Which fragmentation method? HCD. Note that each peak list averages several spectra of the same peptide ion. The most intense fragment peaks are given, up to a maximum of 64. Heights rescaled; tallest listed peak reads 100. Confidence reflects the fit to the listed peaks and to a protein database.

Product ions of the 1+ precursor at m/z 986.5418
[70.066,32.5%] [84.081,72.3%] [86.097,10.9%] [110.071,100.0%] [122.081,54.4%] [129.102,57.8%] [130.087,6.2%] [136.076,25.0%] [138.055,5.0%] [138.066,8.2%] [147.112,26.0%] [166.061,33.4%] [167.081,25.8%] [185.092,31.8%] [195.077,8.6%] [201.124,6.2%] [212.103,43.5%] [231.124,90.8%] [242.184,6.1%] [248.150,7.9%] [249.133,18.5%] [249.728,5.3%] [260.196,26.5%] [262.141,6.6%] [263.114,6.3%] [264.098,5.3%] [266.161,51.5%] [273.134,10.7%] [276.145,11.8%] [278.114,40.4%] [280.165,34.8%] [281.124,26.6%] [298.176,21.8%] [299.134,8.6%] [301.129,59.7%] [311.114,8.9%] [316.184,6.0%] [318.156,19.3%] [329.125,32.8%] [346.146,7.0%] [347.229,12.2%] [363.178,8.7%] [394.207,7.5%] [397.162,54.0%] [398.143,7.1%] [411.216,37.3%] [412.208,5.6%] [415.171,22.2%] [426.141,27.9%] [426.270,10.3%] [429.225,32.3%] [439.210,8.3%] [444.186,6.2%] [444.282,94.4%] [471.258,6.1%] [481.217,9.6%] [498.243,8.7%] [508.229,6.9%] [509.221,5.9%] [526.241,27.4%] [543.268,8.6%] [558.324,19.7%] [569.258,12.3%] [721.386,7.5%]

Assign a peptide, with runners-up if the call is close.
KHYNPSLK
How sure: high

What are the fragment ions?
70.066 [Imm-P] | 84.081 [Imm-K-NH3] | 86.097 [Imm-L/I] | 110.071 [Imm-H] | 129.102 [y1-H2O] | 136.076 [Imm-Y] | 147.112 [y1] | 242.184 [y2-H2O] | 260.196 [y2] | 266.161 [b2] | 280.165 [int. PSL-H2O] | 281.124 [int. NPS-H2O] | 298.176 [int. PSL] | 299.134 [int. NPS] | 347.229 [y3] | 415.171 [int. HYN] | 426.270 [y4-H2O] | 429.225 [b3] | 444.282 [y4] | 526.241 [b4-NH3] | 543.268 [b4] | 558.324 [y5] | 721.386 [y6]

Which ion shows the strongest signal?
You are looking at Imm-H at m/z 110.071, which corresponds to the immonium ion of histidine.

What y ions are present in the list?
y1, y2, y3, y4, y5 and y6.

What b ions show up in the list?
b2, b3 and b4.